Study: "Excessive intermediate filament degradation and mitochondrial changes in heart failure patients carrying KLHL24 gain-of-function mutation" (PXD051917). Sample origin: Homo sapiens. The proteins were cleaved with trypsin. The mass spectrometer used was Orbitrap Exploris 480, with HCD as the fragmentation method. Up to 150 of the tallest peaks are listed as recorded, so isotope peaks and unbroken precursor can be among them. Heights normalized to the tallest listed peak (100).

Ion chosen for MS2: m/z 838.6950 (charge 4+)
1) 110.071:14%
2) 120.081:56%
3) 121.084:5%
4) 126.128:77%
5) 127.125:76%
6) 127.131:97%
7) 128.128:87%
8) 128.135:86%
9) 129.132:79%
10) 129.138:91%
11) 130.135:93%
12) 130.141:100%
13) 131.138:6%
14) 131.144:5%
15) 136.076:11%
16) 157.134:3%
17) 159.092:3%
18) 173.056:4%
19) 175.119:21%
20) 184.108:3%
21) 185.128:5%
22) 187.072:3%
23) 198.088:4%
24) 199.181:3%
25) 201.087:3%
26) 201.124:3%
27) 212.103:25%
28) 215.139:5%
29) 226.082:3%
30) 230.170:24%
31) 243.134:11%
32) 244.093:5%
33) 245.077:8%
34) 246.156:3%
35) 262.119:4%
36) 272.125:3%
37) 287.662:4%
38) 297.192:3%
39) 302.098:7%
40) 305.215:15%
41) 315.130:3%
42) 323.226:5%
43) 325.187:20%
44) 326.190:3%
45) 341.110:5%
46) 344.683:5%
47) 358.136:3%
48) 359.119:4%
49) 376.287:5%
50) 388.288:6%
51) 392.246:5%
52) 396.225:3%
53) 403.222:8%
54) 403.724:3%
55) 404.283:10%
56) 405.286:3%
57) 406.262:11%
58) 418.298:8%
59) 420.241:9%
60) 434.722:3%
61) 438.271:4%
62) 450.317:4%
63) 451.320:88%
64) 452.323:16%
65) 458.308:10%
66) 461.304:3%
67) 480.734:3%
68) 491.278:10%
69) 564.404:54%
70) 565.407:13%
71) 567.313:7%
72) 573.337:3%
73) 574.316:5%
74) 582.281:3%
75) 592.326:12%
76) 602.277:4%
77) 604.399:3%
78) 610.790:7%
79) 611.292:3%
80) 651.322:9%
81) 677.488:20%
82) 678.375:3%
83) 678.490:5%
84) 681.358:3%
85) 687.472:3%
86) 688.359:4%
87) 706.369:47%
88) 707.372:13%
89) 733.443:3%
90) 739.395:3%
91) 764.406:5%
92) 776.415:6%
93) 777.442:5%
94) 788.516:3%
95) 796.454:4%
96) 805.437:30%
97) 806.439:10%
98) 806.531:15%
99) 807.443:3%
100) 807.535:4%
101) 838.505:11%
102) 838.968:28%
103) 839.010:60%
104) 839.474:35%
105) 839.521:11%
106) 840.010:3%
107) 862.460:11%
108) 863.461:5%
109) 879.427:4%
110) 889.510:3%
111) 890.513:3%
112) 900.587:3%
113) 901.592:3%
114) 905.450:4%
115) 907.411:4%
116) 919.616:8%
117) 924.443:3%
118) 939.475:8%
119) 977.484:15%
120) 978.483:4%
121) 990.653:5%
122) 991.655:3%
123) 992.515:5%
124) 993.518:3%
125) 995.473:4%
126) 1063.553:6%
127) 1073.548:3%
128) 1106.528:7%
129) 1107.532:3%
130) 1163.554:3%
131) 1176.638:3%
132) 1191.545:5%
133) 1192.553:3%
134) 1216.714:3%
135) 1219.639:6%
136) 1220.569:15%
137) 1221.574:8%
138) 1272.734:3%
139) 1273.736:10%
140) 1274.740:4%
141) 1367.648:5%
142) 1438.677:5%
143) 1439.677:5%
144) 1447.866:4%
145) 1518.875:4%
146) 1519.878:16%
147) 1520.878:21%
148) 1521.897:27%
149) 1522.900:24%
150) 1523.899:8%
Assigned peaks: {"451.320": "y1 +K(tmtpro)", "564.404": "y2 +L", "677.488": "y3 +L", "806.531": "y4 +E", "919.616": "y5 +L", "990.653": "y6 +A", "420.241": "b1 +(tmtpro)-D", "491.278": "b2 +A", "592.326": "b3 +T", "706.369": "b4 +N", "805.437": "b5 +V", "862.460": "b6 +G", "977.484": "b7 +D", "1106.528": "b8 +E", "1163.554": "b9 +G", "1220.569": "b10 +G", "1367.648": "b11 +F", "1438.677": "b12 +A", "788.516": "y4-H2O", "1216.714": "y8-NH3", "574.316": "b3-H2O", "688.359": "b4-H2O", "392.246": "a1", "678.375": "a4", "777.442": "a5", "157.134": "internal AL-CO", "173.056": "internal GD", "184.108": "internal PN-CO", "185.128": "internal AL", "187.072": "internal EG", "201.087": "internal EA", "212.103": "internal PN", "215.139": "internal LE-CO", "226.082": "internal EN-H2O", "243.134": "internal LE", "244.093": "internal EN", "245.077": "internal DE", "262.119": "internal GGF", "272.125": "internal VGD", "302.098": "internal GDE", "315.130": "internal NEA", "325.187": "internal PNI", "358.136": "internal ENN", "359.119": "internal GDEG", "396.225": "internal APNI", "438.271": "internal PNIL", "567.313": "internal PNILE", "681.358": "internal PNILEN", "120.081": "imm. F", "305.215": "cleaved tag", "126.128": "reporter", "127.125": "reporter", "127.131": "reporter", "128.128": "reporter", "128.135": "reporter", "129.132": "reporter", "129.138": "reporter", "130.135": "reporter", "130.141": "reporter", "131.138": "reporter", "131.144": "reporter", "121.084": "imm. F+i", "326.190": "internal PNI+i", "452.323": "y1+i", "565.407": "y2+i", "678.490": "y3+i", "707.372": "b4+i", "806.439": "b5+i", "807.443": "b5+2i", "807.535": "y4+i", "863.461": "b6+i", "978.483": "b7+i", "991.655": "y6+i", "1107.532": "b8+i", "1221.574": "b10+i", "1439.677": "b12+i"}
Rank 1: (tmtpro)-DATNVGDEGGFAPNILENNEALELLK(tmtpro) (99%)
Molecular formula: C134[13C]14H237N33[15N]4O50
Matched intensity: 72%
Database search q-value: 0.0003
Order not fixed by the main ion series: P13-E20